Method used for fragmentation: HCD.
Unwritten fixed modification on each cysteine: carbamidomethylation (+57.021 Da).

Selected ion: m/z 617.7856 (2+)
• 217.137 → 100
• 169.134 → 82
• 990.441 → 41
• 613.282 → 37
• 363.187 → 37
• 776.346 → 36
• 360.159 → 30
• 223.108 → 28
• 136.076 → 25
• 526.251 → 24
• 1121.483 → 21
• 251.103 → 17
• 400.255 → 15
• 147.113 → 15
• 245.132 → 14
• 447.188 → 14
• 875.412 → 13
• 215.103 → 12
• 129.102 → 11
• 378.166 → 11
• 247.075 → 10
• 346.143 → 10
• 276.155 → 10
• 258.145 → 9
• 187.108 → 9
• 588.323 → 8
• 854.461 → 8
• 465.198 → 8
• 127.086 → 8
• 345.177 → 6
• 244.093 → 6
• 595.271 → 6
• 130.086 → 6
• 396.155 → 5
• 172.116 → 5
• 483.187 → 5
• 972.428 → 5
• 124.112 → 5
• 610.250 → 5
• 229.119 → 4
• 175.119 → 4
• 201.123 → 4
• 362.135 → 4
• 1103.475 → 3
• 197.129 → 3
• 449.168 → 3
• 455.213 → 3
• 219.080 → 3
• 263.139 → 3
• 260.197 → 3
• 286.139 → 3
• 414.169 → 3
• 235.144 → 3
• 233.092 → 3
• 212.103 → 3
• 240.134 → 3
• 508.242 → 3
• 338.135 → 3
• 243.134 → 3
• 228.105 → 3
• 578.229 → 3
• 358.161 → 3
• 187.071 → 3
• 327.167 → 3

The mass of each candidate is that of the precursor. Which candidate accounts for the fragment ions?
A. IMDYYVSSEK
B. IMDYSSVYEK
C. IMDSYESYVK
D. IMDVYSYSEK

D fits best. Totals of matched b and y ions: 8 for A, 8 for B, 8 for C and 11 for D.

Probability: 99%
Peak labels:
y1-H2O 129.102
y1-NH3 130.086
imm Y 136.076
y1 147.113
internal-DV-CO 187.108
internal-DV 215.103
a2 217.137
internal-MD-CO 219.080
internal-YS-CO 223.108
internal-YS-H2O 233.092
internal-VY-CO 235.144
b2 245.132
internal-MD 247.075
internal-YS 251.103
y2-H2O 258.145
internal-VY 263.139
y2 276.155
internal-SYS 338.135
y3-H2O 345.177
internal-MDV 346.143
b3 360.159
y3 363.187
internal-DVY 378.166
internal-YSY-H2O 396.155
internal-YSY 414.169
internal-DVYS 465.198
y4-H2O 508.242
y4 526.251
y5-H2O 595.271
y5 613.282
y6 776.346
y7 875.412
y8-H2O 972.428
y8 990.441
y9-H2O 1103.475
y9 1121.483